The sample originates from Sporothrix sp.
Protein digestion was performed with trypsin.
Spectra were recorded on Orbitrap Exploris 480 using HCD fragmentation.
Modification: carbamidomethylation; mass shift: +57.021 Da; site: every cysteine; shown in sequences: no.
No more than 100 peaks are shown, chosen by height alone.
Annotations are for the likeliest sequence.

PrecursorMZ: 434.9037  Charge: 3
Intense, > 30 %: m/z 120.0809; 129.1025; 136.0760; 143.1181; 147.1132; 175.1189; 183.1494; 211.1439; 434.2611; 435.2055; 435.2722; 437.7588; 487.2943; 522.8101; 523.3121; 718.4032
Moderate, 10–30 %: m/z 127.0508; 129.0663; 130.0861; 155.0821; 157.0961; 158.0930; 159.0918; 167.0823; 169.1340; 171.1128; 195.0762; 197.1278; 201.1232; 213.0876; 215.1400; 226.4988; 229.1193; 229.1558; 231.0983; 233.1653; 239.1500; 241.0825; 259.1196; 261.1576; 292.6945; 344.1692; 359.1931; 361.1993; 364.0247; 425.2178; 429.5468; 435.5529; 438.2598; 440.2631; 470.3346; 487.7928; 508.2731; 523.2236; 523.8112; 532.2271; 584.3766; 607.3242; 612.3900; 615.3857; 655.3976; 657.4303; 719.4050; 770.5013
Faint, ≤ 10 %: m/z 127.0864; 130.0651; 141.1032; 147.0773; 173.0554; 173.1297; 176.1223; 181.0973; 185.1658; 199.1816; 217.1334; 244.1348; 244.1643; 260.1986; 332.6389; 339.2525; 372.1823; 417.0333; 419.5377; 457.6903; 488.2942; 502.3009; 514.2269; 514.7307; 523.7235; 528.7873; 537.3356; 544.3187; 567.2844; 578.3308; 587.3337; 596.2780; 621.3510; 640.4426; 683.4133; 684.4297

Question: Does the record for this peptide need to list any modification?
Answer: Negative.

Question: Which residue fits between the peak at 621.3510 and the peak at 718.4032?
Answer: Taking the difference yields 97.0522, in agreement with proline (P), residue mass 97.0528.

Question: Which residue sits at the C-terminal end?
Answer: That is arginine (R).

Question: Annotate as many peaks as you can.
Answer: 175.1189 = y1 | 361.1993 = y2 | 508.2731 = y3 | 621.3510 = y4 | 718.4032 = y5 | 437.7588 = y6 2+ | 487.2943 = y7 2+ | 522.8101 = y8 2+ | 587.3337 = y9 2+ | 158.0930 = y1-NH3 | 344.1692 = y2-NH3 | 578.3308 = y9-H2O 2+ | 241.0825 = b2-H2O | 567.2844 = b5-H2O | 231.0983 = a2 | 120.0809 = imm(F) | 159.0918 = imm(W) | 176.1223 = y1 iso1 | 438.2598 = y6 2+ iso1 | 487.7928 = y7 2+ iso1 | 488.2942 = y7 2+ iso2 | 523.3121 = y8 2+ iso1 | 523.8112 = y8 2+ iso2 | 719.4050 = y5 iso1

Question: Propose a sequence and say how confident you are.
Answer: EEAVRPIFWR (99%)